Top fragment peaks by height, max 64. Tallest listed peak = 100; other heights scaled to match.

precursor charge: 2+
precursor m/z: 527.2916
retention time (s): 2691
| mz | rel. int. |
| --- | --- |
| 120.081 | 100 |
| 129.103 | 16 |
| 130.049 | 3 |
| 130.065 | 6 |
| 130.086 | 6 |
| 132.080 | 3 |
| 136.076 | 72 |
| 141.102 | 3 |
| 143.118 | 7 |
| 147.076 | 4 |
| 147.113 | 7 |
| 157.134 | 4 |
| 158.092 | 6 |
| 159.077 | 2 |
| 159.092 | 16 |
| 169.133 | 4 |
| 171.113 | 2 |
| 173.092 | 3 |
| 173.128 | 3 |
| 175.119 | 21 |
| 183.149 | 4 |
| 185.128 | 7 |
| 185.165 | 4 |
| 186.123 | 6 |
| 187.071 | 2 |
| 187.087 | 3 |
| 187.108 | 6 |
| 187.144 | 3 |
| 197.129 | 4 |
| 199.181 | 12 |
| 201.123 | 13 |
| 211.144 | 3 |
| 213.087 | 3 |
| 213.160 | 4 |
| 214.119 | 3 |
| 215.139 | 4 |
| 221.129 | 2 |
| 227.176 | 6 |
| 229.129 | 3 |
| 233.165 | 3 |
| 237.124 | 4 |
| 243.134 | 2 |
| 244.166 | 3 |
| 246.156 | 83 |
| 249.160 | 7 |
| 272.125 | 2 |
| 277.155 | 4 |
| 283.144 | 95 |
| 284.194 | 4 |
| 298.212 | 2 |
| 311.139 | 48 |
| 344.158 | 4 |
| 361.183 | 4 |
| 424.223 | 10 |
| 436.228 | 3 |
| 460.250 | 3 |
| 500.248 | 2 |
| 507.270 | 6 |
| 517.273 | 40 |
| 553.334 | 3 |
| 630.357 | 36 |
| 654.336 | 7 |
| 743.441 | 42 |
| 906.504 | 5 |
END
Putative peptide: FYLLGVDAR - 99%
PTMs: none; Elemental formula: C50H76N12O13; Calculated monoisotopic mass: 1052.5655 Da; Mass error: +3.0 ppm; Matched intensity: 78%; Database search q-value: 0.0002; Protein's organism: Mus musculus; Observed mass: 1052.569 Da; Stretches of unproven order: none
Ions assigned:
* 120.08 = imm F
* 283.14 = a2+
* 246.16 = y2+
* 136.08 = imm Y
* 311.14 = b2+
* 743.44 = y7+
* 517.27 = y5+
* 630.36 = y6+
* 175.12 = y1+
* 199.18 = internal LL-CO
* 424.22 = b3+
* 143.12 = internal LG-CO
* 249.16 = internal YL-CO
* 227.18 = internal LL
* 158.09 = y1-NH3+
* 906.50 = y8+
* 361.18 = y3+
* 284.19 = internal LLG
* 344.16 = y3-NH3+
* 277.16 = internal YL
* 229.13 = y2-NH3+
* 460.25 = y4+
* 500.25 = y5-NH3+
* 159.08 = internal DA-CO
* 171.11 = internal LG
* 272.13 = internal GVD
* 187.07 = internal DA

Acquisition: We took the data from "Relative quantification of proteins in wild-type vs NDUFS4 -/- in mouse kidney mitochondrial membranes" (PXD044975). Source organism: Mus musculus. Sample conditions: material: kidney mitochondrial membranes; genotype: wild type; health: healthy; time: age 4-5 weeks. Enzyme: trypsin. Measured on Q Exactive HF (HCD).